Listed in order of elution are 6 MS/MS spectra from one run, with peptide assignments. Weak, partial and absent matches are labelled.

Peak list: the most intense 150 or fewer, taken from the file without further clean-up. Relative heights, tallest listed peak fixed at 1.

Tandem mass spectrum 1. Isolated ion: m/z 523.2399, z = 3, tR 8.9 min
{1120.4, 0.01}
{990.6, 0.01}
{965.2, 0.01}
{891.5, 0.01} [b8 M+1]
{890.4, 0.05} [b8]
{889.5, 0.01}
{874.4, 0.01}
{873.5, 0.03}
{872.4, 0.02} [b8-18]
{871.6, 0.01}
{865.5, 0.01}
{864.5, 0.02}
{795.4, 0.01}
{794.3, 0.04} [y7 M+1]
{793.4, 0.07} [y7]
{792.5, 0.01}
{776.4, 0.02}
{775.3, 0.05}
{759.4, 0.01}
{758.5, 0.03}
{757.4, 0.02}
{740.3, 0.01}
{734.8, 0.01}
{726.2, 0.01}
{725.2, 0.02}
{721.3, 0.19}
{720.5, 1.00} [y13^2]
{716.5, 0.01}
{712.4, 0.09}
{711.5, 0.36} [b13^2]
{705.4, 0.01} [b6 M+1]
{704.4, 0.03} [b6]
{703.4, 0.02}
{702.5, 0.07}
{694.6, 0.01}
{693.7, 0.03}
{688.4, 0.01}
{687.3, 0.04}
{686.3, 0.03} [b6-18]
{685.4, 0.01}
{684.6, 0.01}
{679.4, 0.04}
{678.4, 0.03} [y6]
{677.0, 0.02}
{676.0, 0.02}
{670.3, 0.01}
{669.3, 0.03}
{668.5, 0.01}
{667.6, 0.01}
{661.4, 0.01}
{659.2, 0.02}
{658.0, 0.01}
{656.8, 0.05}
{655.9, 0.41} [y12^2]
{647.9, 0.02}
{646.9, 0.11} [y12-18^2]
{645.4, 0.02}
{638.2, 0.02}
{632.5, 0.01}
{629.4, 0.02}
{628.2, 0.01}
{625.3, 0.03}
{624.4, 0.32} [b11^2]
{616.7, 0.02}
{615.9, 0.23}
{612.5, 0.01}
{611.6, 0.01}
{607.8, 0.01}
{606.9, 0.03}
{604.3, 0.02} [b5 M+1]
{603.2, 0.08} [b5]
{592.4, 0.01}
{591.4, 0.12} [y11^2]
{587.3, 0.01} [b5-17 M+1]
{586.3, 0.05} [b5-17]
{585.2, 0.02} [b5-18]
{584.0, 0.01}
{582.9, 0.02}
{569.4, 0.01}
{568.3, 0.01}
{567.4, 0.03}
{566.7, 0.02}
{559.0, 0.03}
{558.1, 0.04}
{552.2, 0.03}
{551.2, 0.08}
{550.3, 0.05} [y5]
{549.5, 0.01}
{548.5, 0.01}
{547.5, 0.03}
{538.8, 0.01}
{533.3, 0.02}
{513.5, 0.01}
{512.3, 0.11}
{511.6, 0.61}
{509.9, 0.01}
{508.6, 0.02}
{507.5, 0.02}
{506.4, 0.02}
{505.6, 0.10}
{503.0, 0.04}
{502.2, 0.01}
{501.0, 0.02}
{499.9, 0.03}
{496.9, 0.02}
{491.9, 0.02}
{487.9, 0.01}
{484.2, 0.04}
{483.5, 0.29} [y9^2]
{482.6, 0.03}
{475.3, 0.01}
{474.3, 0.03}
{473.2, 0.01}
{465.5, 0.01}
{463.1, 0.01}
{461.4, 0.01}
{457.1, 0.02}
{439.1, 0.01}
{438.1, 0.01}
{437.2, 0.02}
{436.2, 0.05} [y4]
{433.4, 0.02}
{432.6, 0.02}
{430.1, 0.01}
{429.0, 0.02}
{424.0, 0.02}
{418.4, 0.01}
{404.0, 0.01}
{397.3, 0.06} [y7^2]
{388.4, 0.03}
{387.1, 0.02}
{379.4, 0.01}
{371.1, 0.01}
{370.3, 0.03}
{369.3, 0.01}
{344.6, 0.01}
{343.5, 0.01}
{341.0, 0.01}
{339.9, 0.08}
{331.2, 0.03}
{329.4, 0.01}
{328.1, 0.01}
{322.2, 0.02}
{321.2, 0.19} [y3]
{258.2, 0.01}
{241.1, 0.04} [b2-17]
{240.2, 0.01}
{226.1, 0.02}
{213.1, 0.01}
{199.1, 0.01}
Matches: {"KEESETAN[Deamidated]KNDSSK": "more likely than not, 80%", "KEESETANKN[Deamidated]DSSK": "less likely, 20%"}
The doubt is over which residue is modified.
Organism: Homo sapiens

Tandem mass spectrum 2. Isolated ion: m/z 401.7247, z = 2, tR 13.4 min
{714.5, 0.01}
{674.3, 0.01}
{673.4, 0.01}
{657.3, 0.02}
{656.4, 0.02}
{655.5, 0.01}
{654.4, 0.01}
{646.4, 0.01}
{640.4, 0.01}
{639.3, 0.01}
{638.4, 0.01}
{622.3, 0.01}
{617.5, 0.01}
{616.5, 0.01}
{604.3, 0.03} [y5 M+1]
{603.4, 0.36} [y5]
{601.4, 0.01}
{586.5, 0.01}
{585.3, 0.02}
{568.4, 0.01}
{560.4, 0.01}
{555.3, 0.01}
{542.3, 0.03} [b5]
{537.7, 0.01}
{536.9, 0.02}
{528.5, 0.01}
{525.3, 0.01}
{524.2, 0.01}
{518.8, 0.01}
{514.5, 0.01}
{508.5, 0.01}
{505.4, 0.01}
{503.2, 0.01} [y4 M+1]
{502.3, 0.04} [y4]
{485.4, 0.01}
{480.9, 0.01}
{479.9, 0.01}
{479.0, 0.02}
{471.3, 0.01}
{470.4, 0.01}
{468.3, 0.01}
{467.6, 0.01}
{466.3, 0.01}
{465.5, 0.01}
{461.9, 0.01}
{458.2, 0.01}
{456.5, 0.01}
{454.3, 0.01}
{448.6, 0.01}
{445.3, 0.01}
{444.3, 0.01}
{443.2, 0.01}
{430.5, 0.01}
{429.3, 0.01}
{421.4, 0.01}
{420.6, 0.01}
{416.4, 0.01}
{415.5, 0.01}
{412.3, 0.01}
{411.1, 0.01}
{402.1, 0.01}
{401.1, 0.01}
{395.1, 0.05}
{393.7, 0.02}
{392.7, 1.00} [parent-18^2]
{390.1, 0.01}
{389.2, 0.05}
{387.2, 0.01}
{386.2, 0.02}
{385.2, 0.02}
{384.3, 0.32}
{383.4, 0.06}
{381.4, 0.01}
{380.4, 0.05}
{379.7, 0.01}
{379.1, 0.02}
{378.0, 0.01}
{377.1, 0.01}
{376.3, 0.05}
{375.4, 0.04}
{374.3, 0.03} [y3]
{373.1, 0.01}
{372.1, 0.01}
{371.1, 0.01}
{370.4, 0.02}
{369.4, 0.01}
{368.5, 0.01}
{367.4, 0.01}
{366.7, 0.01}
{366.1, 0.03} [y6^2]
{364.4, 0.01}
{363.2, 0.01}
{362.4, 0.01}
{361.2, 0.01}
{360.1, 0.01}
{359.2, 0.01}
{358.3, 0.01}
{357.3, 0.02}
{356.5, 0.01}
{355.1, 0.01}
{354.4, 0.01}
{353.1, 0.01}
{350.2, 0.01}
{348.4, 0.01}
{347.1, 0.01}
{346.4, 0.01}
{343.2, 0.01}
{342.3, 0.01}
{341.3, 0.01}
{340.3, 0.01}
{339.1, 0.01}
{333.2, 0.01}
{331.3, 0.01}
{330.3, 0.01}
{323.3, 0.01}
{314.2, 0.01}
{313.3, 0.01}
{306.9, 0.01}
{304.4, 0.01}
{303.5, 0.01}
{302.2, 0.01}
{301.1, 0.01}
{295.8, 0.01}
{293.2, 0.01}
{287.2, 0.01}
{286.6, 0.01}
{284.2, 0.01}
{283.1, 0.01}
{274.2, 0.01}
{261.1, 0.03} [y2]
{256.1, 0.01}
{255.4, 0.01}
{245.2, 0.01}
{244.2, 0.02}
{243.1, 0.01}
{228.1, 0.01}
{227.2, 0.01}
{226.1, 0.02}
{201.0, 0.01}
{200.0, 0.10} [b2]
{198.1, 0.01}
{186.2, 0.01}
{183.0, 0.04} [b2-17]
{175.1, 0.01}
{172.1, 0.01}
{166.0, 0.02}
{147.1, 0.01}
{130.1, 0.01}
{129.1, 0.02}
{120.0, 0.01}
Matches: {"AQTQLNK": "almost certain, 99%"}
Modified residues: none
Chemical formula: C33H59N11O12
Organism: Homo sapiens
Residues whose order the peaks leave open: N6-K7

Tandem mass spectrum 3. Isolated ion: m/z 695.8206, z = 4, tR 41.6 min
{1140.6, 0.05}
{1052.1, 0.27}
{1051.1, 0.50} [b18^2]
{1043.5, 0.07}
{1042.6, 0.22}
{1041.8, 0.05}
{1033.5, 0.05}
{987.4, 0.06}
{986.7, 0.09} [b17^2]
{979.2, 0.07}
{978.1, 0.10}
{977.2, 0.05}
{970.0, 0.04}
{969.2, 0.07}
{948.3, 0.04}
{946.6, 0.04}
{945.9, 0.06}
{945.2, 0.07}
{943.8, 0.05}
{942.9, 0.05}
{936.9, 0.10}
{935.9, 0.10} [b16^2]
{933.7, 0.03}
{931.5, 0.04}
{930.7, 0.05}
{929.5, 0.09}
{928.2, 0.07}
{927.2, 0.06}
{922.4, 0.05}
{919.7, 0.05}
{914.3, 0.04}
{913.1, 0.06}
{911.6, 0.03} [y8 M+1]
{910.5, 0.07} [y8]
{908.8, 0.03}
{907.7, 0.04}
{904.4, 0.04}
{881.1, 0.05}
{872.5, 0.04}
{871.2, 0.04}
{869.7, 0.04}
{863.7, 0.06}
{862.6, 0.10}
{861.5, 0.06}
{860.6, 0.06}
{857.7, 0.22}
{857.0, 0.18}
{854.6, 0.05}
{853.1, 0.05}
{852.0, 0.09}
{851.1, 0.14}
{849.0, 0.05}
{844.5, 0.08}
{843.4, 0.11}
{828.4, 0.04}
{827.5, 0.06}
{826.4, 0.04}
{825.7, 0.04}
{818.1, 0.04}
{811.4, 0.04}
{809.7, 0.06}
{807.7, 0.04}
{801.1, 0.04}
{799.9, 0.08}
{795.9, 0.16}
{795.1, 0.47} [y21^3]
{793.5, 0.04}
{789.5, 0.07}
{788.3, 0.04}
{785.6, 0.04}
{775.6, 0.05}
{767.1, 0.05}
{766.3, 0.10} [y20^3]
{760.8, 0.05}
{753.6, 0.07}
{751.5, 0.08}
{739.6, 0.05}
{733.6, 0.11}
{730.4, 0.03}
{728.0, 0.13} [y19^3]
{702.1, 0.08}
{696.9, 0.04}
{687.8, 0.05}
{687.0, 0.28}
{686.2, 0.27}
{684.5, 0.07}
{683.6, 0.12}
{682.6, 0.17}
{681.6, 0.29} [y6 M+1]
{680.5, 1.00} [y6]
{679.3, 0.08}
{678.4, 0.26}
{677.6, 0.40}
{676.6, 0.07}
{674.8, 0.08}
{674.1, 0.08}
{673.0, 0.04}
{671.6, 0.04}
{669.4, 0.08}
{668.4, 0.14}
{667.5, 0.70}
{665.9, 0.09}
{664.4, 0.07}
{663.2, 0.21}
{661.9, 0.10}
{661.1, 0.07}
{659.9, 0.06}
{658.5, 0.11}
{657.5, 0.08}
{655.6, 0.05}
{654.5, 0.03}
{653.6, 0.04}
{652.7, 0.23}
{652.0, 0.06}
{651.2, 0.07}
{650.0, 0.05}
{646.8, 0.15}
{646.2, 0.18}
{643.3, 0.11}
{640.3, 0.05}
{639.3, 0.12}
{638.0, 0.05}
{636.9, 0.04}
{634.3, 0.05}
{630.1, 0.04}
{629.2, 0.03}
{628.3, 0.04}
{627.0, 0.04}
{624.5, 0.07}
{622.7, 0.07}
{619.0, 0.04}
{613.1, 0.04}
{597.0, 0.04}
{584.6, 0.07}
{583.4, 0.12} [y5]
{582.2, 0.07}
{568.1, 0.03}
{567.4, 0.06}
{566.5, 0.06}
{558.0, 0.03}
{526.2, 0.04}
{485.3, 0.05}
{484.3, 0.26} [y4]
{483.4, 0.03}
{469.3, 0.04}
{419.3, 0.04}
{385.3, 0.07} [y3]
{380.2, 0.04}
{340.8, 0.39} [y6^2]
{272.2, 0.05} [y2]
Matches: {"NPWSDDESKSESDLEETEPVVIPR + a sodium ion in place of a proton (+21.982 Da) (site open)": "highly likely, 90%"}
Organism: Homo sapiens

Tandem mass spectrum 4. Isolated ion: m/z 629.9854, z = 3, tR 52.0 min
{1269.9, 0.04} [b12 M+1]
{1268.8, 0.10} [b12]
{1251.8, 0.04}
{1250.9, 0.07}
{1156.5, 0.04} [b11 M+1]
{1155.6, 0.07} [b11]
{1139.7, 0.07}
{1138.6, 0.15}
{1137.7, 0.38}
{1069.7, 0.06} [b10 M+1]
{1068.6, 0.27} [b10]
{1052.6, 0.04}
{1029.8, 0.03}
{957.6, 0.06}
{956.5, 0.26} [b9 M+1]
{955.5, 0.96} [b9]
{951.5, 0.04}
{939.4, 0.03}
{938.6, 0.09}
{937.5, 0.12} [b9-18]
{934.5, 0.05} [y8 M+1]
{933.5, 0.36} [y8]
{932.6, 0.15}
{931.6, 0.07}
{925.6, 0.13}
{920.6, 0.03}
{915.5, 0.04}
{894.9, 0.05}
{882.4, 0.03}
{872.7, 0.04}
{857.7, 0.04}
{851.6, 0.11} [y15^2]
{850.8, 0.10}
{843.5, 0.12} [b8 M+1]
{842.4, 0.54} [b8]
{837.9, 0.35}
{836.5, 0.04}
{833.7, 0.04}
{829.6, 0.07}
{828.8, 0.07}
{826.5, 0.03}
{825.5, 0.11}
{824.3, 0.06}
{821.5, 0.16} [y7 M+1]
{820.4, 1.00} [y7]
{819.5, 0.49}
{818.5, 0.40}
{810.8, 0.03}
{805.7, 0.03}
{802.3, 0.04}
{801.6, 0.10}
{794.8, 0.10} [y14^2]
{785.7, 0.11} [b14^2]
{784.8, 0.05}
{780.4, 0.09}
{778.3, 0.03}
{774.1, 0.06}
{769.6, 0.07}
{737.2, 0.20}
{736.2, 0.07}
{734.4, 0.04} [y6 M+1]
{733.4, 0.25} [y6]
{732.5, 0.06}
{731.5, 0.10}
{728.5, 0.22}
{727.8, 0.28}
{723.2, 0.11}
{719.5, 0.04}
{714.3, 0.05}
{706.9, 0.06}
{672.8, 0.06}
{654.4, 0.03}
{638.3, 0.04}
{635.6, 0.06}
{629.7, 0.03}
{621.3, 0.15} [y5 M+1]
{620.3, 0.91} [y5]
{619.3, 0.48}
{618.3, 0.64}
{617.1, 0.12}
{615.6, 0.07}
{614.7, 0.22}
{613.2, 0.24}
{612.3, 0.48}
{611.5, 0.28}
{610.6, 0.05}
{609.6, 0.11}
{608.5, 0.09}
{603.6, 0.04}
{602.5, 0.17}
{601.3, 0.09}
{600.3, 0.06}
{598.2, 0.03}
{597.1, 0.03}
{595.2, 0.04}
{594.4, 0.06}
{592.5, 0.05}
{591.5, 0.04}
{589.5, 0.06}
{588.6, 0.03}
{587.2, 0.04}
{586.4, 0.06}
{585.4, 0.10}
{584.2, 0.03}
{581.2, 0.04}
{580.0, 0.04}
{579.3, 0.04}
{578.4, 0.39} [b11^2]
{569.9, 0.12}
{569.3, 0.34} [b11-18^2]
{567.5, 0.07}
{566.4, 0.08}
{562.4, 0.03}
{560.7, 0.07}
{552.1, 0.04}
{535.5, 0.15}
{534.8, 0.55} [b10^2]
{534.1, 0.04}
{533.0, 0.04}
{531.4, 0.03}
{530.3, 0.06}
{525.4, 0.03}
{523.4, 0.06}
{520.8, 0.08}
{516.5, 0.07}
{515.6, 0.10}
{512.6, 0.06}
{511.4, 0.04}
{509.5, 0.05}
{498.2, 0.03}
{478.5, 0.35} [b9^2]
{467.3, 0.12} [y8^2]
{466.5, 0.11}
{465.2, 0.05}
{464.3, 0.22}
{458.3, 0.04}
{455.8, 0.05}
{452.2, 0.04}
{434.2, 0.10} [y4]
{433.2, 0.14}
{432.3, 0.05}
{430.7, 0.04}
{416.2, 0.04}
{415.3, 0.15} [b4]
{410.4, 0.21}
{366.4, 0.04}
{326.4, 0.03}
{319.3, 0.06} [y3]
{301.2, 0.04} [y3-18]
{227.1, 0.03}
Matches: {"VSIDPESNIISIWN[Deamidated]N[Deamidated]GK": "more likely than not, 75%", "VSIDPESNIISIWNN[Deamidated]GK isolated at M+1": "less likely, 20%"}
A deamidated peptide is hard to tell from a heavier isotope of the unmodified one.
Organism: Homo sapiens

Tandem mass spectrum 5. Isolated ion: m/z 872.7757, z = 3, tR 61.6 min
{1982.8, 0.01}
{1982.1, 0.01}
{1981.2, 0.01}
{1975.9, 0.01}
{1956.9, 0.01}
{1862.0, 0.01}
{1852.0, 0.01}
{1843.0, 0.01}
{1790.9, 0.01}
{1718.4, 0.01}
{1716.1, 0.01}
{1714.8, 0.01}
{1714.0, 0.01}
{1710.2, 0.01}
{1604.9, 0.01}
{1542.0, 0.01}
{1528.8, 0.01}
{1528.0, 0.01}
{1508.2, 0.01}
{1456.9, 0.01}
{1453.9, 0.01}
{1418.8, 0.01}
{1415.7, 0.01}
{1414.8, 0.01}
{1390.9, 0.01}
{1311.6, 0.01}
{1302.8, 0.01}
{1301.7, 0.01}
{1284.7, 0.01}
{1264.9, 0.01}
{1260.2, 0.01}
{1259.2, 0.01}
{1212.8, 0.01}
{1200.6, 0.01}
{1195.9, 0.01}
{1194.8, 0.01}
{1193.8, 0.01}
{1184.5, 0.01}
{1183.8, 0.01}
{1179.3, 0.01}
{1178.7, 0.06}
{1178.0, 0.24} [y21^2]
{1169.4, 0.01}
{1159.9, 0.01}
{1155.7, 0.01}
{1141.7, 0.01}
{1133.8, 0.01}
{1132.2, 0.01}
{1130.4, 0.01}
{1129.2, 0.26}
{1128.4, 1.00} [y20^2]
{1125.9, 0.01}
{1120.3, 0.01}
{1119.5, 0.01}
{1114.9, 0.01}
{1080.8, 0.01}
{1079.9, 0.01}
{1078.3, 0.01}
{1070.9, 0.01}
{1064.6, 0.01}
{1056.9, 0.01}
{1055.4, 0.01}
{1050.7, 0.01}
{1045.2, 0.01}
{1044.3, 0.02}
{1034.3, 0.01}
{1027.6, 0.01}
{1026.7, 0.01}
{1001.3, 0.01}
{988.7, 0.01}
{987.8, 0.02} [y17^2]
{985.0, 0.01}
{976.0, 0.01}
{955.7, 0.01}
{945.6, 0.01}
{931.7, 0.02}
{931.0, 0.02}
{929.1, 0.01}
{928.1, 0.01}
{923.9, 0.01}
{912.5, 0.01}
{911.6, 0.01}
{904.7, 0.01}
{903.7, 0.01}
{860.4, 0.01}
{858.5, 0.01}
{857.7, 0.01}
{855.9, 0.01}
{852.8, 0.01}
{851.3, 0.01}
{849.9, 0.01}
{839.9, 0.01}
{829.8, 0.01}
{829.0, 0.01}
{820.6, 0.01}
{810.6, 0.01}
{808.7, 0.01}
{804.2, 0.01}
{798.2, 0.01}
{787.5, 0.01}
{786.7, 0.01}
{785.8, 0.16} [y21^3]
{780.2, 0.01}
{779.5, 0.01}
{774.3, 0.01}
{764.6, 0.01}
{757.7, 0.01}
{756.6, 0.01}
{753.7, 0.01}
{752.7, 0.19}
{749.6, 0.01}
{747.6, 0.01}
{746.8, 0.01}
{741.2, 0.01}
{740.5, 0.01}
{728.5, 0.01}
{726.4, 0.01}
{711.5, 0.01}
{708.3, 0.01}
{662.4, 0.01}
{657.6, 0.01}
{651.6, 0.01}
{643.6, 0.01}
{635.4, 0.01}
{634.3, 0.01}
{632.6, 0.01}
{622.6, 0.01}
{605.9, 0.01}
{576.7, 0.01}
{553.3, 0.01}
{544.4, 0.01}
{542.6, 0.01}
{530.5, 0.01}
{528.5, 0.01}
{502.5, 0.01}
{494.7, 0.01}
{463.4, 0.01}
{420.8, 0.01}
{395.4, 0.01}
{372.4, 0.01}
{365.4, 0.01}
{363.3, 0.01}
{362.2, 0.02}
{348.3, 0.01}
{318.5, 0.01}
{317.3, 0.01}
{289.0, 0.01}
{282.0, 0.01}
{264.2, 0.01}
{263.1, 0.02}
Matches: {"VYVPALIFGQLLTSSN[Deamidated]YDDDEKK": "about even, 40%", "VYVPALIFGQ[Deamidated]LLTSSNYDDDEKK": "about even, 40%"}
The doubt is over which residue is modified.

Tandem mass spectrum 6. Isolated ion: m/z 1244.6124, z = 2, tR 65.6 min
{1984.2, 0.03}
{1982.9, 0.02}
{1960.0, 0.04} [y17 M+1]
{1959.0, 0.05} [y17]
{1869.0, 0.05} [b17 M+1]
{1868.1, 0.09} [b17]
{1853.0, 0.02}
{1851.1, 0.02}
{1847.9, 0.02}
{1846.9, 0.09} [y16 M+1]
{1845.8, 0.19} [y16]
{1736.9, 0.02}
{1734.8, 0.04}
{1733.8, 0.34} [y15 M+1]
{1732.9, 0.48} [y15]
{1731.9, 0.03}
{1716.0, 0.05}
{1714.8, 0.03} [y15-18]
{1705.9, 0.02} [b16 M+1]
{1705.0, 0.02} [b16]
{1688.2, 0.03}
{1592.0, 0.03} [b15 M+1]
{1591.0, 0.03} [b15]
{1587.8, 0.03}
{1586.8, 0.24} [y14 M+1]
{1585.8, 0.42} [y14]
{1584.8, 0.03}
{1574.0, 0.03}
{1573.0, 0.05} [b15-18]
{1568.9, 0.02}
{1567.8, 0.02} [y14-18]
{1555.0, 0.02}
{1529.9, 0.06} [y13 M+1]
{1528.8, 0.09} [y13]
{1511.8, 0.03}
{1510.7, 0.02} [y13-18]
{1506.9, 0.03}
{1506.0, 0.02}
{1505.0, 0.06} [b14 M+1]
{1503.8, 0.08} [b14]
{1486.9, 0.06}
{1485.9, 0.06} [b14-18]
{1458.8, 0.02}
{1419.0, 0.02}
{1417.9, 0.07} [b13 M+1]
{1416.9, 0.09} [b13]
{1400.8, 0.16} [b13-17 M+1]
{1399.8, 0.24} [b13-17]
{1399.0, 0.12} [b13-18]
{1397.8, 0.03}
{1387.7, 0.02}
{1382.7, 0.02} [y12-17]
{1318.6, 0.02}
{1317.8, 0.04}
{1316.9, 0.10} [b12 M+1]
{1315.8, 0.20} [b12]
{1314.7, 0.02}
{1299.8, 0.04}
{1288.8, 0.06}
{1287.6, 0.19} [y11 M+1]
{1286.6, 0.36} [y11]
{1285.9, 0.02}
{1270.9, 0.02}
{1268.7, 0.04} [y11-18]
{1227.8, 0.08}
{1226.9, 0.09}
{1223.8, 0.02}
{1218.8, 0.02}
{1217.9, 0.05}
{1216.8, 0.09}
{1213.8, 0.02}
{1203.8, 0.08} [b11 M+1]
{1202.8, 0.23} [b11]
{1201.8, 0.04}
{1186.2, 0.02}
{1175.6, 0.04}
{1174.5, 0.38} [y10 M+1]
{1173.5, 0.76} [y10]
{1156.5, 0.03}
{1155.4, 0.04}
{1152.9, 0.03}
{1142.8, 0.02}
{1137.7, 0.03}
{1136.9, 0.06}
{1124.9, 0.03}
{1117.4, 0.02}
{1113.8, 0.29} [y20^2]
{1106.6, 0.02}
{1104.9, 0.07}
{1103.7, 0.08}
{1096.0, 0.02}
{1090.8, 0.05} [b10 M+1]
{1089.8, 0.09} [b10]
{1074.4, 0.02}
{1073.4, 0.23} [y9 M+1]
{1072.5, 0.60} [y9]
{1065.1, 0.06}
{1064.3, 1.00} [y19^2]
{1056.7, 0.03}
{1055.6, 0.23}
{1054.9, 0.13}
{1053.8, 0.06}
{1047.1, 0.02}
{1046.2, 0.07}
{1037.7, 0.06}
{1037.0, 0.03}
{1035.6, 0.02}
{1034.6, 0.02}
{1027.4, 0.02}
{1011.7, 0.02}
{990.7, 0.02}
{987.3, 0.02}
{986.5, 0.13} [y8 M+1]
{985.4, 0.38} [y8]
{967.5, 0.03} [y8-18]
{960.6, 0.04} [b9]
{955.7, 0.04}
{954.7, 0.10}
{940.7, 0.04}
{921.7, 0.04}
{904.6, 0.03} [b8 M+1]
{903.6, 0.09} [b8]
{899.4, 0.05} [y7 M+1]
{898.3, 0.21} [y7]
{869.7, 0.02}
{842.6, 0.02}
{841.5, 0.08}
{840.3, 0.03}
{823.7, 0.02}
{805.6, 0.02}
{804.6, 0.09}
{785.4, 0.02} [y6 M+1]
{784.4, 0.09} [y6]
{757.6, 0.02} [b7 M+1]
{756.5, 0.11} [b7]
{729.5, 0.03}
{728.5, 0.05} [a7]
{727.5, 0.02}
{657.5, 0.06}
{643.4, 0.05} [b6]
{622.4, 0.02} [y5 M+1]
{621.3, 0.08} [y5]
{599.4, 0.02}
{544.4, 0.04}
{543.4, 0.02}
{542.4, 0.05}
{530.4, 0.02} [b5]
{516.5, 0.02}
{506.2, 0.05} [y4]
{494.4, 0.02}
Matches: {"VYVPALIFGQ[Deamidated]LLTSSNYDDDEK": "almost certain, 98%"}
Modified residues: deamidation on Q10
Chemical formula: C113H170N24O39
Organism: Homo sapiens
Residues whose order the peaks leave open: V1-Y2, P4-A5, D19-K22

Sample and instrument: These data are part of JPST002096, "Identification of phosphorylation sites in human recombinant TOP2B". Material from Homo sapiens was analysed. The sample: strain: HEK293 (protein source); material: recombinant deubiquitinated TOP2B protein, gel band; treatment: none (ERK storage buffer); method: nano C18 LC-MS/MS, LTQ-Orbitrap Velos Pro, CID top-10. Cleavage enzyme: trypsin. Precursors were fragmented using CID. The fragment scans are low resolution (about ±0.5 m/z).